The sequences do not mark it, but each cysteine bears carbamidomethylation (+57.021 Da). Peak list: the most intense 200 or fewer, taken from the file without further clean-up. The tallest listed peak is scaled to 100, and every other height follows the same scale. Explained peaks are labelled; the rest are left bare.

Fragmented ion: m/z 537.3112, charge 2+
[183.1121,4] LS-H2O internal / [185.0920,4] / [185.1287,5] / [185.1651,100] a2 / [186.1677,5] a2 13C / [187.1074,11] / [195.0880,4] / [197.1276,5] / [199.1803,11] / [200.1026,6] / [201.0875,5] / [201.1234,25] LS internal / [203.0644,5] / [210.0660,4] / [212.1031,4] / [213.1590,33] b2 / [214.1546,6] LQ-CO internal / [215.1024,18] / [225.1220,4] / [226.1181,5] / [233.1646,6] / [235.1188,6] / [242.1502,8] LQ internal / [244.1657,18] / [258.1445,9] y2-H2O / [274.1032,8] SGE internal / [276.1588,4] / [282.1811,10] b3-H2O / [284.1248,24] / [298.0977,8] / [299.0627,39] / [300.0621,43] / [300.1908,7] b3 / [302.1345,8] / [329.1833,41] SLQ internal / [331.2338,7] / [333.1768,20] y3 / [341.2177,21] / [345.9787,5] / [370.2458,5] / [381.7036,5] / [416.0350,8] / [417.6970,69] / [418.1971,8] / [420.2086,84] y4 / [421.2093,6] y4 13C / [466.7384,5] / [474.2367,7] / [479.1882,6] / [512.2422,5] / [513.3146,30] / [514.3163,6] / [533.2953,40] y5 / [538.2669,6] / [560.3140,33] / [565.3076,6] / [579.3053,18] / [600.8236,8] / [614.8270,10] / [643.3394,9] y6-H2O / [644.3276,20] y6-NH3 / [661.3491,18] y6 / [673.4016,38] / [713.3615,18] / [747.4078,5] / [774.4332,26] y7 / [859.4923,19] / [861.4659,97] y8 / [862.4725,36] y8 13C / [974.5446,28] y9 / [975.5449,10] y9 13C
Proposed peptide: VLSLQISGEK
Estimated probability: 90%
PTMs: none | Formula: C47H84N12O16 | Monoisotopic mass: 1072.6128 Da | Precursor mass error: -4.6 ppm | Explained intensity: 52% | Bonds covered: 7 of 9 | From protein: Dynein heavy chain (LMXM_14_1060, E9APV2) | Protein positions: 180-189 | Protein's organism: Leishmania mexicana | Order taken from the database: G8-K10

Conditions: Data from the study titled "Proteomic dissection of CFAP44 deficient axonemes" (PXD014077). The sample material stems from Leishmania mexicana MHOM/GT/2001/U1103. Experimental condition: strain: MHOM/GT/2001/U1103 Cas9 T7; material: flagellar skeletons (axonemes) of promastigotes; genotype: parental (Cas9 T7); extract: detergent- and salt-insoluble flagellar skeleton fraction. The proteins underwent trypsin digestion. Instrument and fragmentation method: Q Exactive, HCD.